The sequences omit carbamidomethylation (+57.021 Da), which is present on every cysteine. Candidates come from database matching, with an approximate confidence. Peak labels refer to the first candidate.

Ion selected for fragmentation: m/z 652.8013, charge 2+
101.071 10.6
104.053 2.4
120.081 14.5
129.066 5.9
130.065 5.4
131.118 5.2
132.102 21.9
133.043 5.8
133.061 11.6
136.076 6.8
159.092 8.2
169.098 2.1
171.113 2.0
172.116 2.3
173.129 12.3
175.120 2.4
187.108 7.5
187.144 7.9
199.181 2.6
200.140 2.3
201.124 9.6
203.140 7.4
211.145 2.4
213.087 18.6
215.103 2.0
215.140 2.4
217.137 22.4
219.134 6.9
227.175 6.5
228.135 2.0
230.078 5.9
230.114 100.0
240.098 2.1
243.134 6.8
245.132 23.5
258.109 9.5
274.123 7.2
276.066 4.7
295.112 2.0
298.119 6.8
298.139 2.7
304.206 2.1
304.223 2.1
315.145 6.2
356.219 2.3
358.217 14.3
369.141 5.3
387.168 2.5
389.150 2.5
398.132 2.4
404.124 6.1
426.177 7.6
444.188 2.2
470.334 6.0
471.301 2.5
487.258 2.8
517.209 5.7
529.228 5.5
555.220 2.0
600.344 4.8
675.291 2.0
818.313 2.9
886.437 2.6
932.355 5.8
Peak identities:
132.102,y1
101.071,imm Q
159.092,imm W
203.140,y2
274.123,b2
133.043,imm C(cam)
932.355,b7
517.209,b4
818.313,b6
389.150,b3
Proposed peptide: ICDQWDNLGAL
Match confidence: 0.90
Modifications: only the fixed ones | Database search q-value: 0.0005 | Protein: Alpha-actinin-1 (ACTN1, P12814) | Location: 479-489 | Species: Homo sapiens | Measured neutral mass: 1303.588 Da | Peptide ends: one end was not made by the enzyme

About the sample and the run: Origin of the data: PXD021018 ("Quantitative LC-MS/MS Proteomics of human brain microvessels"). The origin of the sample is Homo sapiens. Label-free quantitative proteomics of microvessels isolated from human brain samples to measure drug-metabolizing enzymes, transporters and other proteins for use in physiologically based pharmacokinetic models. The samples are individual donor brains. Sample conditions: material: brain microvessels; extract: tryptic peptides (FASP). Proteins were proteolysed with trypsin. The measurements used Q Exactive HF as the mass spectrometer and HCD for fragmentation.